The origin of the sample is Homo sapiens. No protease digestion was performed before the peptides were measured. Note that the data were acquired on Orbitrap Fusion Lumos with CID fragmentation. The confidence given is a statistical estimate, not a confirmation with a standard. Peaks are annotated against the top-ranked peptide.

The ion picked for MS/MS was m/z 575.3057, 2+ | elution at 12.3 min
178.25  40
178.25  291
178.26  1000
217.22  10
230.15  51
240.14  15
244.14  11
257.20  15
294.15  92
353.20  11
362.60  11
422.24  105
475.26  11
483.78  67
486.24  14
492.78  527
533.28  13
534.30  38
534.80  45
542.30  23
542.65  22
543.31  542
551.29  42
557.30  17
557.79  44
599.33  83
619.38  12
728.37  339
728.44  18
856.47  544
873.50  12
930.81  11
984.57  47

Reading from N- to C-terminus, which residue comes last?
M, that is, methionine.

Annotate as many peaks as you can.
294.15 [y2], 422.24 [y3], 551.29 [y4], 244.14 [b2], 486.24 [b4], 599.33 [b5], 728.37 [b6], 856.47 [b7], 984.57 [b8], 492.78 [b8^2], 230.15 [y2-CH4SO], 533.28 [y4-H2O], 483.78 [b8-H2O^2], 543.31 [precursor-CH4SO^2], 257.20 [internal KK]

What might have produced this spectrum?
#1 SRQNIEKKM(+15.99) (prob. 0.99)

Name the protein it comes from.
Caveolae-associated protein 2 (CAVIN2, O95810), residues 247 to 255.